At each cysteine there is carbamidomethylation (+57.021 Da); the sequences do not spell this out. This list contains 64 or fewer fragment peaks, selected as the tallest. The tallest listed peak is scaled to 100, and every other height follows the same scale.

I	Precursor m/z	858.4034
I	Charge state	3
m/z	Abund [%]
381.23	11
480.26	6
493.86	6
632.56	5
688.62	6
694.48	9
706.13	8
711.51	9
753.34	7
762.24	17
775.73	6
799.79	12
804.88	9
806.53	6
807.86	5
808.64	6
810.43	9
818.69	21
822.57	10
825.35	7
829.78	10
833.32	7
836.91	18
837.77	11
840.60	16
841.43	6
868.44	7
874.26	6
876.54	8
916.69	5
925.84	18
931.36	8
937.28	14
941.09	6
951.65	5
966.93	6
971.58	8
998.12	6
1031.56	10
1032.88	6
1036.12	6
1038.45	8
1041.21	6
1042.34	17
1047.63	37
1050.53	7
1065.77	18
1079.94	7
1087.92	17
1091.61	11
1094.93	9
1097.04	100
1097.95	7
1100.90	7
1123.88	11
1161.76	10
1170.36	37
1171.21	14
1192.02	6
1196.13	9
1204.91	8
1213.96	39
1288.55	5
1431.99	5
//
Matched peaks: {"381.23": "y(3)+ +FSK", "480.26": "y(4)+ +V", "694.48": "y(6)+ +DV", "822.57": "y(7)+ +Q", "937.28": "y(8)+ +D", "1050.53": "y(9)+ +I", "706.13": "b(12)++", "762.24": "b(13)++ +L", "876.54": "b(15)++ +ID", "998.12": "b(17)++ +QD", "1047.63": "b(18)++ +V", "1097.04": "b(19)++ +V", "1170.36": "b(20)++ +F", "1213.96": "b(21)++ +S", "711.51": "y(12)-H2O++", "1038.45": "b(18)-H2O++", "1087.92": "b(19)-H2O++", "1161.76": "b(20)-H2O++", "818.69": "y(14)-H2O++ or b(14)++"}
Peptide: KETETDDTDVFELIDQDVVFSK, 0.90
PTMs: none
Calculated mass: 2572.2068 Da
Intensity explained: 49%
Backbone bonds with an ion: 10 of 21
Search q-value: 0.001
Taxon: Oryza sativa
Neutral mass: 2572.188 Da

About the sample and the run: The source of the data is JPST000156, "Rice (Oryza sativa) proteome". Organism(s): Oryza sativa. Conditions of this sample: material: undifferentiated cultured cells; extract: tryptic digest; fraction: IEF fraction 1. Enzyme: trypsin. The instrument in this experiment was LTQ Orbitrap. Fragments were measured at unit resolution, so match them within 0.5 m/z.